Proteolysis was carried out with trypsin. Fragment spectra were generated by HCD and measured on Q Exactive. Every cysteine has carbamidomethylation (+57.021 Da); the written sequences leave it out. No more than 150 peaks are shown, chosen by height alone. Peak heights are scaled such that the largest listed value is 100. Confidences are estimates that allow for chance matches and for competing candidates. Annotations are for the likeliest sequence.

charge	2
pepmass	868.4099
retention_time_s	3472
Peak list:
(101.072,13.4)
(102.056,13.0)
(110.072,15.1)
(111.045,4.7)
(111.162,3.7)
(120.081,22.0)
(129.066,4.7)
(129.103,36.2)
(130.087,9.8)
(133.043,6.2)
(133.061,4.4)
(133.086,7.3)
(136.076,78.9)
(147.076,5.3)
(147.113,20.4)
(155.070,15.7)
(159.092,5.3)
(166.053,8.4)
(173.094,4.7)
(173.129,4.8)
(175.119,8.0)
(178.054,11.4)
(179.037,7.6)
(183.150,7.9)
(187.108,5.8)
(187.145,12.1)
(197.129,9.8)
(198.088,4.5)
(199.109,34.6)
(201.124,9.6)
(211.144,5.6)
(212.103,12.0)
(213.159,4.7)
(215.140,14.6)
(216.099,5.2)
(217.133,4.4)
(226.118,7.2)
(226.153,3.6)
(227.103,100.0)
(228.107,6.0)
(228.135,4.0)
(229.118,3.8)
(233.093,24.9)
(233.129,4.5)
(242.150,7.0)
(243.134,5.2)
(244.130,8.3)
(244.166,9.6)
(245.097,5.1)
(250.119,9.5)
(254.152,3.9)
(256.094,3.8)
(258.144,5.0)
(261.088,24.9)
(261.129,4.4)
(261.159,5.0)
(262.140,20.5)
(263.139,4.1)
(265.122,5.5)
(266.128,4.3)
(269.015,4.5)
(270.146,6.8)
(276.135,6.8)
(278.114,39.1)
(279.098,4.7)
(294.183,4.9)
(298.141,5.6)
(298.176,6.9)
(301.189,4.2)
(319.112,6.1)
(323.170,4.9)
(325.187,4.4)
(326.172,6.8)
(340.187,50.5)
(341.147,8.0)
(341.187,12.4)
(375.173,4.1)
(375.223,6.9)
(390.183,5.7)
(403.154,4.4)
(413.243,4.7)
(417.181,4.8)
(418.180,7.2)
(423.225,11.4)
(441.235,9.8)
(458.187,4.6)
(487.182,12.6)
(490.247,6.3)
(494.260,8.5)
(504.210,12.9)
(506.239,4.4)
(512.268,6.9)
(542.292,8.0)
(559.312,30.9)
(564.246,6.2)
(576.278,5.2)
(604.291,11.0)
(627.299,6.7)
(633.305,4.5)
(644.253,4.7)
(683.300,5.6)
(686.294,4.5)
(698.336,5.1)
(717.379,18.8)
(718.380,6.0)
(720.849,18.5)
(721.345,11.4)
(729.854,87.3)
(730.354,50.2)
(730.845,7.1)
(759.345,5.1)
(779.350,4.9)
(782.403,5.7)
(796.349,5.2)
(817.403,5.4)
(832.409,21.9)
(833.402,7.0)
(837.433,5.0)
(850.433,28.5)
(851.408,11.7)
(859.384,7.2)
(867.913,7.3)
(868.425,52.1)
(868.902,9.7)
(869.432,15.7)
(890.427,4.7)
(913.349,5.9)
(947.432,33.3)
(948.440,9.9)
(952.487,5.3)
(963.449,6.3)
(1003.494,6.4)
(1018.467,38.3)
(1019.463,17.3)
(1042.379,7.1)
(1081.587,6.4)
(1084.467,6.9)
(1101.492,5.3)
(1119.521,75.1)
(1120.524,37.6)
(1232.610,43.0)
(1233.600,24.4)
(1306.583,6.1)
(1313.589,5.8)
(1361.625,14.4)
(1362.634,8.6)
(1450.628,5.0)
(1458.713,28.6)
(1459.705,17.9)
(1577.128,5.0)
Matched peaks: 102.056 Imm-E; 129.103 y1-18; 130.087 y1-17; 136.076 Imm-Y; 147.113 y1; 173.094 int TA; 187.145 int LT-28; 197.129 int LT-18; 199.109 int PE-28; 201.124 int DL-28; 212.103 int NP; 215.140 int LT; 227.103 int PE; 228.107 int PE iso1; 228.135 int LN; 229.118 int DL; 243.134 int EL; 244.130 y2-18; 250.119 a2; 261.088 b2-17; 262.140 y2; 278.114 b2; 340.187 int PEL; 341.147 int NPE; 375.173 b3; 375.223 y3; 441.235 int PELT; 458.187 int DDLN; 487.182 b4-17; 490.247 y4; 504.210 b4; 604.291 y5; 627.299 int PELTAD; 717.379 y6; 718.380 y6 iso1; 720.849 y13-18^2; 721.345 y13-18^2 iso1; 729.854 y13^2; 730.354 y13^2 iso1; 832.409 y7; 947.432 y8; 948.440 y8 iso1; 1018.467 y9; 1019.463 y9 iso1; 1101.492 y10-18; 1119.521 y10; 1120.524 y10 iso1; 1232.610 y11; 1361.625 y12; 1362.634 y12 iso1; 1458.713 y13; 1459.705 y13 iso1
Hits:
1. YNPELTADDLNDIDK - 99%
PTMs: none | Molecular formula: C74H114N18O30 | Share of listed intensity explained: 60% | Backbone bonds with an ion: 13 of 14 | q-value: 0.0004 | Measured neutral mass: 1734.805 Da